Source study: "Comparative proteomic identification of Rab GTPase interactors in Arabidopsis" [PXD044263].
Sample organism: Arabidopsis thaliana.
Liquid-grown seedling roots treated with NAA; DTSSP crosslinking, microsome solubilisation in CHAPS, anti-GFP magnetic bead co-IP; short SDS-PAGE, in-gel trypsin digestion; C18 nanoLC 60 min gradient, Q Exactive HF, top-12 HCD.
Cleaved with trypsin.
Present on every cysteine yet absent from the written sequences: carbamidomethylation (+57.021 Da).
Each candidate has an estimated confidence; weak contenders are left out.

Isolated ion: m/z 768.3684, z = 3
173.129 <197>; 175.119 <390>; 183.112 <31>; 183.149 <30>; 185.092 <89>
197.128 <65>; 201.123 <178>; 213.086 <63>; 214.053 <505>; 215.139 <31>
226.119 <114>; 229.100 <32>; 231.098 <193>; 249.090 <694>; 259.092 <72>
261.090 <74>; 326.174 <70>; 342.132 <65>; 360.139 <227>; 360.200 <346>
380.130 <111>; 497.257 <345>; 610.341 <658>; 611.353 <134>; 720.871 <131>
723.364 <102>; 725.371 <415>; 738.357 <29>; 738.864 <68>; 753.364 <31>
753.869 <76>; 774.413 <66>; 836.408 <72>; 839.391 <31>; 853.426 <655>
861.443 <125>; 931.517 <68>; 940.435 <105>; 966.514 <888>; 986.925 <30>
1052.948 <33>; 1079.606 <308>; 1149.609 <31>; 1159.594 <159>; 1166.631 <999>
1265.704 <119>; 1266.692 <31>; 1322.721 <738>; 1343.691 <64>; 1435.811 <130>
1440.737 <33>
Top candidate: TM[Oxidation]METEEIGVSILQDLHGQR (prob. 0.95)
PTMs: oxidation on M2
Calculated mass: 2302.0933 Da
Precursor mass error: -4.3 ppm
Intensity explained: 80%
Bond coverage: 14 of 19
Residues the ladder does not order: T1-M2, E4-E7, G18-Q19
Interpreted peaks: {"173.129": "int(SI-CO)", "175.119": "y(1)", "183.112": "int(SI-H2O)", "185.092": "b(2)-CH4SO", "201.123": "int(SI)", "213.086": "int(ET-H2O)", "231.098": "int(ET)", "249.090": "b(2)", "259.092": "int(EE)", "261.090": "int(ME)", "342.132": "int(ETE-H2O)", "360.139": "int(ETE)", "360.200": "y(3)", "380.130": "b(3)", "497.257": "y(4)", "610.341": "y(5)", "725.371": "y(6)", "774.413": "y(14)-NH3++", "836.408": "y(7)-NH3", "853.426": "y(7)", "966.514": "y(8)", "1079.606": "y(9)", "1149.609": "y(10)-NH3", "1166.631": "y(10)", "1265.704": "y(11)", "1322.721": "y(12)", "1435.811": "y(13)"}